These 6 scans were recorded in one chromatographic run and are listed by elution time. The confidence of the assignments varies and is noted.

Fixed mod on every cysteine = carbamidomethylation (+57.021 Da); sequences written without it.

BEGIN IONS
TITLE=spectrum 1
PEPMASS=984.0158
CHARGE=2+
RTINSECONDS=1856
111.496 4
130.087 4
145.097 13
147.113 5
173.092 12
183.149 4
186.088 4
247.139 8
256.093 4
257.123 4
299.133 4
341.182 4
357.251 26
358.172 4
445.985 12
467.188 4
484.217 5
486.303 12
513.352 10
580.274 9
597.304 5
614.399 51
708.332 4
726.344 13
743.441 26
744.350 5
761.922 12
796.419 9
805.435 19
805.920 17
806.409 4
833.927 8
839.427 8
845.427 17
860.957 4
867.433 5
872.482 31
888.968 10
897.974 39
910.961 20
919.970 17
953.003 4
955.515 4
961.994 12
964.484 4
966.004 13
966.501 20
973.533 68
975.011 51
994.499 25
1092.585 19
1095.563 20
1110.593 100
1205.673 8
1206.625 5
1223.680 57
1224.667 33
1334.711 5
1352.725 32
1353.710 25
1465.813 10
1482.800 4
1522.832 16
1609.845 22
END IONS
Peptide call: TAGQSGLELHTEETRPLK, probability 99%
Mods: none
Observed mass: 1966.017 Da
Identified fragments:
- y9+, 1110.593
- y8+, 973.533
- y10+, 1223.680
- precursor-H2O++, 975.011
- y5+, 614.399
- y16++, 897.974
- y11+, 1352.725
- y7+, 872.482
- y3+, 357.251
- y6+, 743.441
- b10+, 994.499
- y14+, 1609.845
- a10+, 966.501
- b17++, 910.961
- y14++, 805.435
- y9-H2O+, 1092.585
- b16-H2O++, 845.427
- y13+, 1522.832
- b8-H2O+, 726.344
- a2+, 145.097
- b2+, 173.092
- y13++, 761.922
- y4+, 513.352
- y12+, 1465.813
- y16-H2O++, 888.968
- y14-H2O++, 796.419
- y10-H2O+, 1205.673
- b9-H2O+, 839.427
- y11-H2O+, 1334.711
- y1+, 147.113
- b6-H2O+, 484.217
- b8+, 744.350
- b7-H2O+, 597.304
- b4+, 358.172
- internal GQ, 186.088
- y15-NH3++, 860.957
- y8-H2O+, 955.515
- y1-NH3+, 130.087
- internal AGQ, 257.123

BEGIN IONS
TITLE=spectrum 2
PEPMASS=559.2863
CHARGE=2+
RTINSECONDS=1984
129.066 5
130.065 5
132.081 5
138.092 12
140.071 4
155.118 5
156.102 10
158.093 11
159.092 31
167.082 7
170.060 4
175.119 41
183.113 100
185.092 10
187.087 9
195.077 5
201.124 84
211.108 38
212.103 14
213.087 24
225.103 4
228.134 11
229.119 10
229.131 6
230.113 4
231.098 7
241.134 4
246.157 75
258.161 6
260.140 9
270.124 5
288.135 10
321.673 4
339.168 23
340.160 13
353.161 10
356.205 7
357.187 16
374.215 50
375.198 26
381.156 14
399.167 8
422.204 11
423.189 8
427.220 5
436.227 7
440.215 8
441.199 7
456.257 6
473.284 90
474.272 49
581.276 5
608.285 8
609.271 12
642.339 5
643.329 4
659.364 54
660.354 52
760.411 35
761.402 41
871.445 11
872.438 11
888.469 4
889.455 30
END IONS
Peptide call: EVQ(deam)TWVQAR, probability 70%; EVQTWVQ(deam)AR, probability 25%
Positional isomers that this scan does not fully resolve.
Observed mass: 1116.558 Da
Identified fragments, assuming the first:
- y4+, 473.284
- a2+, 201.124
- y2+, 246.157
- y5+, 659.364
- y3+, 374.215
- y1+, 175.119
- b2-H2O+, 211.108
- y6+, 760.411
- Imm-W, 159.092
- y7+, 889.455
- internal Q(deam)T-H2O, 213.087
- y3-NH3+, 357.187
- internal VQ, 228.134
- y7-H2O+, 871.445
- y1-NH3+, 158.093
- internal TW, 288.135
- b2+, 229.119
- internal TW-CO, 260.140
- y7-H2O++, 436.227
- y3-H2O+, 356.205
- b4-H2O+, 441.199
- internal Q(deam)T, 231.098
- y4-NH3+, 456.257
- y2-NH3+, 229.131
- internal TW-H2O, 270.124
- y5-NH3+, 642.339
- y5-NH3++, 321.673

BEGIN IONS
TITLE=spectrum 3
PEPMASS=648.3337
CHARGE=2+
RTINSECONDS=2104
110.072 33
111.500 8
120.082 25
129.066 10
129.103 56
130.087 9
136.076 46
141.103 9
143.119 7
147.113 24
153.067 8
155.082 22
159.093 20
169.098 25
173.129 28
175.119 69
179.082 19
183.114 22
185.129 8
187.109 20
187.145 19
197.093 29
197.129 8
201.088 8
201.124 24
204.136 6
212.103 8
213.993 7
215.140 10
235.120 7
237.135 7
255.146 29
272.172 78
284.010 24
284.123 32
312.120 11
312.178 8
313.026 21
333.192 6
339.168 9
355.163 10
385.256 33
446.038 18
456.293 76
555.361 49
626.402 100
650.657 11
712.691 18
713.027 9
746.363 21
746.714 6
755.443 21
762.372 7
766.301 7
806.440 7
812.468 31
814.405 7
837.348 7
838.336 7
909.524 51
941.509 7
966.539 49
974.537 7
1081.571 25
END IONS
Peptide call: (ac)-ATDGPGEAVALPR, probability 99%
Mods: acetylation on the N-terminus
Observed mass: 1294.653 Da
Identified fragments:
- y6+, 626.402
- y2+, 272.172
- y4+, 456.293
- y1+, 175.119
- y9+, 909.524
- y10+, 966.539
- y5+, 555.361
- y3+, 385.256
- internal PGE, 284.123
- y8+, 812.468
- b2-H2O+, 197.093
- y2-NH3+, 255.146
- y11+, 1081.571
- internal GP, 155.082
- y7+, 755.443
- a2+, 187.109
- b3-H2O+, 312.120
- internal PGEA, 355.163
- internal EA, 201.088
- internal AL, 185.129
- internal GPG, 212.103

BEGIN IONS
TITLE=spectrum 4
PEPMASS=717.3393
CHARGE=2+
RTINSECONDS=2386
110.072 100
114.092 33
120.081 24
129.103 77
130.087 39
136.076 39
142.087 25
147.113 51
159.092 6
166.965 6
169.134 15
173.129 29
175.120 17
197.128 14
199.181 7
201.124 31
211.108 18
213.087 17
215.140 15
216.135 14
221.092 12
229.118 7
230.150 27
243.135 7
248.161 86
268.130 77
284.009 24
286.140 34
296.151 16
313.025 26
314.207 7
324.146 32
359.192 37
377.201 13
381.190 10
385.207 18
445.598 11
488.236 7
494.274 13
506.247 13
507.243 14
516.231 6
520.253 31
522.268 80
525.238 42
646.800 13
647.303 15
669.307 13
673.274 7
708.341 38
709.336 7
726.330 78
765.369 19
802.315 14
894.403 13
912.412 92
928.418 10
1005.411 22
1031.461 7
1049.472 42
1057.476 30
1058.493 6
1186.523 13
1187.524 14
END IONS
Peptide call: (ac)-VSGVHWGYEETK, probability 99%
Mods: acetylation on the N-terminus
Observed mass: 1432.664 Da
Identified fragments:
- Imm-H, 110.072
- y7+, 912.412
- y2+, 248.161
- b5+, 522.268
- y6+, 726.330
- b3-H2O+, 268.130
- y1-H2O+, 129.103
- y1+, 147.113
- y8+, 1049.472
- y8++, 525.238
- y1-NH3+, 130.087
- Imm-Y, 136.076
- b6+, 708.341
- y3-H2O+, 359.192
- b3+, 286.140
- a1+, 114.092
- internal HW, 324.146
- a2+, 201.124
- b9+, 1057.476
- y2-H2O+, 230.150
- b1+, 142.087
- b7+, 765.369
- b2-H2O+, 211.108
- b4+, 385.207
- internal HW-CO, 296.151
- y11++ isotope, 647.303
- b10+ isotope, 1187.524
- a5+, 494.274
- y5+, 669.307
- y3+, 377.201
- y7-H2O+, 894.403
- y4+, 506.247
- b10+, 1186.523
- y11++, 646.800
- internal GY, 221.092
- internal SGVH, 381.190
- b2+, 229.118
- y4-H2O+, 488.236
- y8-H2O+, 1031.461
- Imm-W, 159.092
- y8-H2O++, 516.231

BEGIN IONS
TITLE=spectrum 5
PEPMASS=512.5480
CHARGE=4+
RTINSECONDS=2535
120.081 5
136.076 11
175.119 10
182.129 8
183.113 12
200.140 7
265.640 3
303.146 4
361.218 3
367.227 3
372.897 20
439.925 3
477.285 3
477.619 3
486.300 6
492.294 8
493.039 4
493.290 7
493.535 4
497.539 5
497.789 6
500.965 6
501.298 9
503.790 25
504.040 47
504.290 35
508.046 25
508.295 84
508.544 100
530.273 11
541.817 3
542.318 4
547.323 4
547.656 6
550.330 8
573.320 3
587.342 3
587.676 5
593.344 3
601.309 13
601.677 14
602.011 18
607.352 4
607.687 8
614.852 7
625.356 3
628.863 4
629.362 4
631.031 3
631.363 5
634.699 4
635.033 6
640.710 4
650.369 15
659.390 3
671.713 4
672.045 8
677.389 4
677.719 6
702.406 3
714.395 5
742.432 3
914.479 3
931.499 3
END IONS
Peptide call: QVYRAIAEQLRARGFLR, probability 90%
Mods: none
Observed mass: 2046.163 Da
Identified fragments:
- precursor-NH3++++ isotope, 508.544
- precursor-NH3++++, 508.295
- internal YRAI, 504.290
- precursor-H2O++++, 508.046
- y9+++, 372.897
- y11-NH3++, 650.369
- b5-NH3+, 601.309
- Imm-Y, 136.076
- y1+, 175.119
- y13+++ isotope, 501.298
- y9-NH3++, 550.330
- y15+++ isotope, 607.687
- y4+, 492.294
- a2+, 200.140
- y10-NH3++, 614.852
- y8-NH3++, 486.300
- y13+++, 500.965
- y5-NH3+, 631.363
- b6-NH3+, 714.395
- Imm-F, 120.081
- y15+++, 607.352
- b4-NH3++, 265.640
- b8+, 931.499
- b8-NH3+, 914.479
- y13-NH3++, 742.432
- y6-NH3+, 702.406
- y12+++ isotope, 477.619
- y12+++, 477.285

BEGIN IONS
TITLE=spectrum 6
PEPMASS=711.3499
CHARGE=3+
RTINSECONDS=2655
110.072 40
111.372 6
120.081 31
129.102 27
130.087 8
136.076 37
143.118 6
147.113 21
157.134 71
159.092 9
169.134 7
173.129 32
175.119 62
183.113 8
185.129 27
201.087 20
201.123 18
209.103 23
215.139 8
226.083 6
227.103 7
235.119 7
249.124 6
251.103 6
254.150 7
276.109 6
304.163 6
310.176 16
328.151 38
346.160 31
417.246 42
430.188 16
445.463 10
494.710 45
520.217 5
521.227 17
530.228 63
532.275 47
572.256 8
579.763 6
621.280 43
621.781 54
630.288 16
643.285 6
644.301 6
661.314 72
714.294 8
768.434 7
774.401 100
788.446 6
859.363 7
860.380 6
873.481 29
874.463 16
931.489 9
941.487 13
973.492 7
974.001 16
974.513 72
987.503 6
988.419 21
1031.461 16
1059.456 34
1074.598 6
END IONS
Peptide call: AHHPETGEEAVTVLEDLER, probability 99%
Mods: none
Observed mass: 2131.028 Da
Identified fragments:
- y6+, 774.401
- y5+, 661.314
- y8+, 974.513
- b10++, 530.228
- y1+, 175.119
- b12-H2O++ isotope, 621.781
- y4+, 532.275
- b9++, 494.710
- b12-H2O++, 621.280
- y3+, 417.246
- Imm-H, 110.072
- b3-H2O+, 328.151
- b10+, 1059.456
- internal VT-CO, 173.129
- b3+, 346.160
- y7+, 873.481
- b2+, 209.103
- b9+, 988.419
- internal EA, 201.087
- internal VT, 201.123
- b10-H2O++, 521.227
- b12++, 630.288
- a10+, 1031.461
- b8++, 430.188
- b5+, 572.256
- internal VT-H2O, 183.113
- internal HP, 235.119
- b8+, 859.363
- internal PE, 227.103
- y2+, 304.163
- b11++, 579.763
- y5-NH3+, 644.301

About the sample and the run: The sample originates from Homo sapiens. Protein digestion was performed with trypsin. Fragmentation = HCD.